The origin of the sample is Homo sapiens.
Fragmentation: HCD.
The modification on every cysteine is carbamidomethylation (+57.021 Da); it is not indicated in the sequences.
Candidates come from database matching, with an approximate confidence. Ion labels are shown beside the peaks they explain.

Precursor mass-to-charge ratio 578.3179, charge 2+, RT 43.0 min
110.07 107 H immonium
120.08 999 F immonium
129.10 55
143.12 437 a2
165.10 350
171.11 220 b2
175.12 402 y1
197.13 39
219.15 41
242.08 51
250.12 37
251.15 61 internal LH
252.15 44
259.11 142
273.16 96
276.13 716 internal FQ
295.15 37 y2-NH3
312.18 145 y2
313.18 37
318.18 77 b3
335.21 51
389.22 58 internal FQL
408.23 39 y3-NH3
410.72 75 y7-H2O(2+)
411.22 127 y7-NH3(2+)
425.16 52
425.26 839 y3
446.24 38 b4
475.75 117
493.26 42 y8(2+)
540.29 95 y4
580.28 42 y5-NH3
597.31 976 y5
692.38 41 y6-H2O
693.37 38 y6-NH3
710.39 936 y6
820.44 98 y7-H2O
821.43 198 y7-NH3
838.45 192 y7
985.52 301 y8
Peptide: AVFQLGDLHR, probability 99%
Modifications: none | Precursor error: +1.4 ppm | Intensity explained: 87% | Bonds covered: 8 of 9 | Organism: Homo sapiens | Neutral mass: 1154.621 Da